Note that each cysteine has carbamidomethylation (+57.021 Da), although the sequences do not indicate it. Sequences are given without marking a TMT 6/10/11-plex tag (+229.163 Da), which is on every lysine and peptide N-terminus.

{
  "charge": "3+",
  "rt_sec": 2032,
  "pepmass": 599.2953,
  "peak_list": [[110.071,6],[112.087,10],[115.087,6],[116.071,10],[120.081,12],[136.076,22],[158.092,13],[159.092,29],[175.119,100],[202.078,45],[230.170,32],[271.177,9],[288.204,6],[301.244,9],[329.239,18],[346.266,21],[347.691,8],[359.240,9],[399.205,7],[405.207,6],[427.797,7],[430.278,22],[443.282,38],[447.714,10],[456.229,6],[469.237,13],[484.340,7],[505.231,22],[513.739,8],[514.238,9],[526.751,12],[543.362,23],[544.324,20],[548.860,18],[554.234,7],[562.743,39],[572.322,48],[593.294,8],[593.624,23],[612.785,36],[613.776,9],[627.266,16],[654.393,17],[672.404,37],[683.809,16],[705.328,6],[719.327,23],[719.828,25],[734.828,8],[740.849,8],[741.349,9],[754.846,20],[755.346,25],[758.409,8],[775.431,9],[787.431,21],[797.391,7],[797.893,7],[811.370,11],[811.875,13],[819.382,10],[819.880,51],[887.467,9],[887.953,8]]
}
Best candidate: VNEWNDDELAAIR + a sodium ion in place of a proton (+21.982 Da) (site open)
Probability: 90%
Peak identities: immonium R-NH3 112.087 | y1-NH3+ 158.092 | immonium W 159.092 | y1+ 175.119 | intact tag 230.170 | y2-NH3+ 271.177 | y2+ 288.204 | a1+ 301.244 | b1+ 329.239 | y3+ 359.240 | y4+ 430.278 | b2+ 443.282 | y5+ 543.362 | a3+ 544.324 | b3+ 572.322 | prec-H2O+++ 593.294 | prec-NH3+++ 593.624 | y10++ 612.785 | y6-H2O+ 654.393 | y6+ 672.404 | b4+ 758.409 | y7+ 787.431

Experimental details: organism=Chryseobacterium sp. P567. The protease here was trypsin. Which instrument and fragmentation? Orbitrap Exploris 480 and HCD.